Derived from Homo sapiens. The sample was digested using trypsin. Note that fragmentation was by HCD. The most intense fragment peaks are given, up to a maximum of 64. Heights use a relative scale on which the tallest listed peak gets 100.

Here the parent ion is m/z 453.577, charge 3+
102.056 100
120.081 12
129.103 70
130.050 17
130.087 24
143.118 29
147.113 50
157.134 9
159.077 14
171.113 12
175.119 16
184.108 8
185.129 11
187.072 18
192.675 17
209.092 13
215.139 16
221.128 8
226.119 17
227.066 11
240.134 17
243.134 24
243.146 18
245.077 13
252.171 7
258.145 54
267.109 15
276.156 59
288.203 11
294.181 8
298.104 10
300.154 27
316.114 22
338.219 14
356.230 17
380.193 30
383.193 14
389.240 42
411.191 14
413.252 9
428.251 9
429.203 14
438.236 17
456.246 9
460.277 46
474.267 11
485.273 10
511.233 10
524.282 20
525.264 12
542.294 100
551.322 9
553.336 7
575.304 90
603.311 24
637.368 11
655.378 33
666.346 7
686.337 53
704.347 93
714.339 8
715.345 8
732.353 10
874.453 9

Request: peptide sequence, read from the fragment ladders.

Taking the precursor at m/z 453.577 with its charge of 3+, we get a neutral mass of 1357.709 Da.

Reading the y ions from the C-terminus, with water plus a proton (19.018) as the start:
y1 147.113: +128.095 = K
y2 276.156: +129.043 = a mass that would fit E
y3 389.240: +113.084 = L/I
y4 460.277: +71.037 = A
y5 575.304: +115.027 = D
y6 704.347: +129.043 = E
y8 874.453: +170.106 = possibly A + V, or G + L/I
Taking the last y ion from MH+ leaves 484.26 = residues not identified by this step

b ions: N-terminus first, starting mass one proton (1.007):
b2 243.146: +242.139 = possibly E + L/I, or K + N
b3 356.230: +113.084 = L/I
b4 485.273: +129.043 = E
b5 542.294: +57.021 = G
b6 655.378: +113.084 = L/I

Putting the steps together: [gap 242.139]LEGLEDAL[gap 129.043]K. This is not a full sequence. Each L may be isoleucine.

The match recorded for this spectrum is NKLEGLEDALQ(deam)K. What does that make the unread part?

Gap 242.139 -> NK (242.138)
Gap 129.043 -> Q(deam) (129.043)
Its calculated mass is 1357.709 Da, and the precursor gives 1357.709.

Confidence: 0.99
Peaks accounted for:
y1 +K: 147.113
y2 +Q(deam): 276.156
y3 +L: 389.240
y4 +A: 460.277
y5 +D: 575.304
y6 +E: 704.347
y8 +GL: 874.453
b2 +NK: 243.146
b3 +L: 356.230
b4 +E: 485.273
b5 +G: 542.294
b6 +L: 655.378
y1-H2O: 129.103
y1-NH3: 130.087
y2-H2O: 258.145
y6-H2O: 686.337
b2-NH3: 226.119
b3-H2O: 338.219
b5-H2O: 524.282
b5-NH3: 525.264
b6-H2O: 637.368
internal GL-CO: 143.118
internal AL-CO: 157.134
internal EG-CO: 159.077
internal GL: 171.113
internal AL: 185.129
internal EG: 187.072
internal LE-CO: 215.139
internal ED-H2O: 227.066
internal LE: 243.134
internal ED: 245.077
internal EDA-H2O: 298.104
internal LEG: 300.154
internal EDA: 316.114
internal KLEG: 428.251
immonium E: 102.056